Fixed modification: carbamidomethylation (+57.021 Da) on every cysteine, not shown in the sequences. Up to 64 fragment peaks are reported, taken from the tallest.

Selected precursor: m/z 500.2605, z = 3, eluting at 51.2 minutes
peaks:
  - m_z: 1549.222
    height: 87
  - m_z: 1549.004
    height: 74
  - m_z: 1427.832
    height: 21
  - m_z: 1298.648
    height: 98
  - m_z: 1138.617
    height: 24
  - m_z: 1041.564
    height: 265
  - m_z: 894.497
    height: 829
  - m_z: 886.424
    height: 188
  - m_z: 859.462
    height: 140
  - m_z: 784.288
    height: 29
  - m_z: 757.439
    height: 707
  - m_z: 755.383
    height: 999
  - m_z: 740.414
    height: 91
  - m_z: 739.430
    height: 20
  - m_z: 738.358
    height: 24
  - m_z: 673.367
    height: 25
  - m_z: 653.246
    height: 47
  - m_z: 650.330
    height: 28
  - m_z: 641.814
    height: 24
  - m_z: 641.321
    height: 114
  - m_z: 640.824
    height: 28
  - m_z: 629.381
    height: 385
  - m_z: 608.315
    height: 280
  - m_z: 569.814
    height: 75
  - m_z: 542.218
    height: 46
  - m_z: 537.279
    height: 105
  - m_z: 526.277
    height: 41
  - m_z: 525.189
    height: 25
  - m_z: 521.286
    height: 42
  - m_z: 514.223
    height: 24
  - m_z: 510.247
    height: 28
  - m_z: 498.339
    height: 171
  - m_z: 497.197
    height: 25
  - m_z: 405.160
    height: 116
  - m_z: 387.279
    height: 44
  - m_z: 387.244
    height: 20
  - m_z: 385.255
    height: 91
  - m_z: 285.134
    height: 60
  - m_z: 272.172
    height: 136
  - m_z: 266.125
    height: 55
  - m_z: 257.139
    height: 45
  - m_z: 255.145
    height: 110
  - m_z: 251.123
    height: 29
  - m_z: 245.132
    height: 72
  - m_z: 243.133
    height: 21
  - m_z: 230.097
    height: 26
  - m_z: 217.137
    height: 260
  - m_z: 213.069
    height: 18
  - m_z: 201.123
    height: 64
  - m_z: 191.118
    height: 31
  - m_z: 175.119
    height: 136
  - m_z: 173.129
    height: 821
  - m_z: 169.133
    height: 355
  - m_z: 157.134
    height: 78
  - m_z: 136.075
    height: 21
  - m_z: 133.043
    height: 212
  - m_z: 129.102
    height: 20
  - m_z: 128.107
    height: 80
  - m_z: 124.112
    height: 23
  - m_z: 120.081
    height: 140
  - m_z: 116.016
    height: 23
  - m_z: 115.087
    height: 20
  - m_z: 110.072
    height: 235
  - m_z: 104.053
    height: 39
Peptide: SICPFHQMLLPR, confident
Elemental formula: C67H107N19O16S2 | Backbone bonds with an ion: 10 of 11 | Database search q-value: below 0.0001 | Neutral mass: 1497.760 Da | Stretches of unproven order: S1-I2
Fragment ions: 104.053 (Imm-M); 110.072 (Imm-H); 120.081 (Imm-F); 133.043 (Imm-C(cam)); 173.129 (a2+); 175.119 (y1+); 201.123 (b2+); 217.137 (int ML-CO); 245.132 (int ML); 255.145 (y2-NH3+); 257.139 (int FH-CO); 266.125 (int HQ); 272.172 (y2+); 285.134 (int FH); 385.255 (y3+); 405.160 (int CPF); 498.339 (y4+); 510.247 (int PFHQ); 521.286 (y8++); 542.218 (int CPFH); 569.814 (y9++); 629.381 (y5+); 740.414 (y6-NH3+); 757.439 (y6+); 894.497 (y7+); 1041.564 (y8+); 1138.617 (y9+); 1298.648 (y10+)

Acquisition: Sample details: organism: Treponema phagedenis; material: cell pellet. Digest: trypsin. Source instrument: Q Exactive.